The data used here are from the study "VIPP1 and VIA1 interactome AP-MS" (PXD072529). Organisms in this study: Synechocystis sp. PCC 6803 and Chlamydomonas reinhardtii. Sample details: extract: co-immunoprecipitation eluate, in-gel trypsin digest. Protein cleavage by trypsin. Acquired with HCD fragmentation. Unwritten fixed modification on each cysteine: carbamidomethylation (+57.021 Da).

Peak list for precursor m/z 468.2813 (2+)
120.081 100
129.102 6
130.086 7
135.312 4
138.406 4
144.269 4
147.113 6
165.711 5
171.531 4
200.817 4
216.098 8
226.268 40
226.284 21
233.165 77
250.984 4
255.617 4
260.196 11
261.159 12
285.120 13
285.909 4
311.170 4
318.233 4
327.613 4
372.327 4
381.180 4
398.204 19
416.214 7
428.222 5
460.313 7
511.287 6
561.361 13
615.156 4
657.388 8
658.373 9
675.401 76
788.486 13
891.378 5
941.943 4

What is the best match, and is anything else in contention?
#1 FINTSLLK (0.99)

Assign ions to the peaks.
| m/z | ion |
|---|---|
| 120.081 | immonium F |
| 233.165 | a(2) |
| 675.401 | y(6) |
| 561.361 | y(5) |
| 788.486 | y(7) |
| 261.159 | b(2) |
| 260.196 | y(2) |
| 658.373 | y(6)-NH3 |
| 216.098 | internal NT |
| 657.388 | y(6)-H2O |
| 130.086 | y(1)-NH3 |
| 460.313 | y(4) |
| 416.214 | internal INTS |
| 129.102 | y(1)-H2O |
| 147.113 | y(1) |

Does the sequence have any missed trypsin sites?
Zero missed sites.